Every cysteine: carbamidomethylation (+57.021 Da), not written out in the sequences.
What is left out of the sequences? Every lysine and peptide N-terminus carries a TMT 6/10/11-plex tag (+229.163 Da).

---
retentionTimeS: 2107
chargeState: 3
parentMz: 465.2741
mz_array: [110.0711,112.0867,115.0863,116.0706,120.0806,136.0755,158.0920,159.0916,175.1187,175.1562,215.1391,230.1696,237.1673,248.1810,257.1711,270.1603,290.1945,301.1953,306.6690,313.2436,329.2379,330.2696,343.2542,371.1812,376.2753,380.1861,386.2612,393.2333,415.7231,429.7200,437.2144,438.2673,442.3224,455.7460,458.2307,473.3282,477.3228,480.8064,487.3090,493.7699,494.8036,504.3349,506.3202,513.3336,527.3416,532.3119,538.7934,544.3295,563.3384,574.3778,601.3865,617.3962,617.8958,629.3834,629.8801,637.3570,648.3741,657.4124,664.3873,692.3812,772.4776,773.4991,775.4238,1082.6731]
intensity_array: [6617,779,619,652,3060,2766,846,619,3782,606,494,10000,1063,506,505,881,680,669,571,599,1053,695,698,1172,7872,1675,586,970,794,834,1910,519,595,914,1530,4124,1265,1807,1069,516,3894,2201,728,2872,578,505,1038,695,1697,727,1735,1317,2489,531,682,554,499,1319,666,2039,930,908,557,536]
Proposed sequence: YLGETQPK (almost certain)
Modifications: only the fixed ones
Bonds covered: 7 of 7
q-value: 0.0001
Source protein: Deoxynucleoside triphosphate triphosphohydrolase SAMHD1 (Samhd1, Q60710)
Residues: 499-506
Species: Mus musculus
Measured neutral mass: 1392.800 Da
Residues the ladder does not order: none
Peak identities: 376.2753 (y1); 473.3282 (y2); 237.1673 (y2++); 601.3865 (y3); 301.1953 (y3++); 393.2333 (b1); 506.3202 (b2); 563.3384 (b3); 692.3812 (b4); 775.4238 (b5-H2O); 664.3873 (a4); 136.0755 (immonium Y); 230.1696 (tag ion)

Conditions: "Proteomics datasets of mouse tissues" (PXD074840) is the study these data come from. Species of origin: Mus musculus. Sample details: strain: C57BL/6N; sex: male and female mixed in TMT set. Proteins were proteolysed with trypsin. The measurements used Orbitrap Exploris 240 as the mass spectrometer and HCD for fragmentation.